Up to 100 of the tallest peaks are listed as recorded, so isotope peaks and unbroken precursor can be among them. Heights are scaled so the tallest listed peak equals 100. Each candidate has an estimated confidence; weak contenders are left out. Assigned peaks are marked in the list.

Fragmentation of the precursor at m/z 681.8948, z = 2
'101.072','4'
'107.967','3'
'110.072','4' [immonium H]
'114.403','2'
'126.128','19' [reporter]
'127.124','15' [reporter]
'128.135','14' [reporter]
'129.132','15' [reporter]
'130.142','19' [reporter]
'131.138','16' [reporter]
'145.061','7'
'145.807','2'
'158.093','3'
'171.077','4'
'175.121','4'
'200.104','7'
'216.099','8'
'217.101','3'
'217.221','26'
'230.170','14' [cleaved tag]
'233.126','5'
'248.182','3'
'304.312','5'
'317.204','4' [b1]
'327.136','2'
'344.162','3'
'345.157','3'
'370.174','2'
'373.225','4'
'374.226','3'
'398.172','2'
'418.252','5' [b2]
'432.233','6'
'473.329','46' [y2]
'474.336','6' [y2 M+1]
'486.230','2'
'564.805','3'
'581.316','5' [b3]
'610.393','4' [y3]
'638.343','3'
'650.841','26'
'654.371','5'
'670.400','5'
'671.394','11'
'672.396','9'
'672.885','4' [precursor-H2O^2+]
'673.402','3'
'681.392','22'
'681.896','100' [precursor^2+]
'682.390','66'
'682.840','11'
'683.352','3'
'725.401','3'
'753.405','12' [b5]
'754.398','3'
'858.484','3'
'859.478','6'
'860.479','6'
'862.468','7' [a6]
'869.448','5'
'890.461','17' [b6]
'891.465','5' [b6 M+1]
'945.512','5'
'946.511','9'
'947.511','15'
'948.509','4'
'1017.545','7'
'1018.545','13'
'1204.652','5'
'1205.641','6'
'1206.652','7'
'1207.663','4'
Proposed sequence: [TMT6plex]-STYTAHPK[TMT6plex]
Match confidence: 0.95
Molecular formula: C56[13C]8H101N13[15N]2O17; Error: +3.0 ppm; Share of listed intensity explained: 47%; Bonds covered: 5 of 7; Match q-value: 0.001; Source protein: Hepatocyte growth factor-regulated tyrosine kinase substrate (Hgs, Q9JJ50); Position in protein: 284-291

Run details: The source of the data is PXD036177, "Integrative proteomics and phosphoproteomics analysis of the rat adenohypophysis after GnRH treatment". This one is from Rattus norvegicus. Sample conditions: material: adenohypophysis; multiplexed conditions: negative control and GnRH (gonadorelin) treated. Digested with trypsin. MS/MS on Q Exactive HF, fragmentation by HCD.